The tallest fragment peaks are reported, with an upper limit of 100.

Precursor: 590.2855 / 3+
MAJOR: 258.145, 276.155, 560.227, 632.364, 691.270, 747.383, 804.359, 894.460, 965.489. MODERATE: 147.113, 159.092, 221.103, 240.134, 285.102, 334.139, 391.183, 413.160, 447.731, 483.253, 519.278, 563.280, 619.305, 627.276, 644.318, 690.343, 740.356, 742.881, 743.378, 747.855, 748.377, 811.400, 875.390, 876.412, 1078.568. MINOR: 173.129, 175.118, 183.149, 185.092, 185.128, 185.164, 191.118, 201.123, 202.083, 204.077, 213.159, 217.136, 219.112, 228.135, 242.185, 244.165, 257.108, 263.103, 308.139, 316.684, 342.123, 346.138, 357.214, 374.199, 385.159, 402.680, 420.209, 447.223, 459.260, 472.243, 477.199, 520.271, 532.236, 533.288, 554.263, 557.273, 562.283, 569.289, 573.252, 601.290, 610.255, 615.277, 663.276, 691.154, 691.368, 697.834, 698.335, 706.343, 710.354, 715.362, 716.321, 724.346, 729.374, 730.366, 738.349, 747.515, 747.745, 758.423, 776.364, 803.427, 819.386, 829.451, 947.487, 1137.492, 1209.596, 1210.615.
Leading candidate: M(+15.99)HGAFMLAFDLKDEK
P(correct): 0.99
Other possibilities: nothing close
Mods: oxidation on M1
Formula: C79H121N19O23S2
Error: +1.3 ppm
Intensity explained: 68%
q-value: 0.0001
From protein: Alpha-1-acid glycoprotein 2 (Orm2, P07361)
Species: Mus musculus
Precursor neutral mass: 1767.835 Da
Stretches of unproven order: none
Interpreted peaks:
147.113 → y1
185.128 → int. LA
191.118 → int. AF-CO
219.112 → int. AF
221.103 → b2-CH4SO
242.185 → int. LK
257.108 → a2
258.145 → y2-H2O
263.103 → int. FD
276.155 → y2
285.102 → b2
316.684 → y5²⁺
334.139 → int. AFD
342.123 → b3
346.138 → b6²⁺
357.214 → int. DLK
374.199 → y6²⁺
391.183 → y3
402.680 → b7²⁺
413.160 → b4
447.223 → int. LAFD
447.731 → y7²⁺
472.243 → int. DLKD
483.253 → y8²⁺
519.278 → y4
532.236 → a5
560.227 → b5
632.364 → y5
663.276 → a6
691.270 → b6
729.374 → y6-H2O
730.366 → y6-NH3
738.349 → b13-H2O²⁺
740.356 → b7-CH4SO
742.881 → y13²⁺
743.378 → y13²⁺ isotope
747.383 → y6
776.364 → a7
804.359 → b7
811.400 → y14²⁺
875.390 → b8
894.460 → y7
947.487 → y8-H2O
965.489 → y8
1078.568 → y9
1137.492 → b10

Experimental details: Material from Mus musculus was analysed. Proteins were proteolysed with trypsin. Acquisition: HCD on Orbitrap Fusion Lumos.